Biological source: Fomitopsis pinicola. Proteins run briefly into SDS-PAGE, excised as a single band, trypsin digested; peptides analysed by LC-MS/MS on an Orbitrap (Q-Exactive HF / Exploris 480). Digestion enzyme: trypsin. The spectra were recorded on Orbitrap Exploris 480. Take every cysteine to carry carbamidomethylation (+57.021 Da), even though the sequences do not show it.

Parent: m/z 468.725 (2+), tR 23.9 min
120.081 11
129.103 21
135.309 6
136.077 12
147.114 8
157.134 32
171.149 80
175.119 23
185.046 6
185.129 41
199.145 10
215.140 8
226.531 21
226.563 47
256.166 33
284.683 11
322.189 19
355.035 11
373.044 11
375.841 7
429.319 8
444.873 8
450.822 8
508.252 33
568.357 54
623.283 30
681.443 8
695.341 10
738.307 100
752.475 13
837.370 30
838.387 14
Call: VVDDGEFR - 0.99
Modifications: none; Chemical formula: C40H61N11O15; Calculated mass: 935.4349 Da; Backbone bonds with an ion: 6 of 7; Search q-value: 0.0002
Peak identities:
120.081 F immonium
171.149 a2
175.119 y1
199.145 b2
322.189 y2
508.252 y4
623.283 y5
738.307 y6
837.370 y7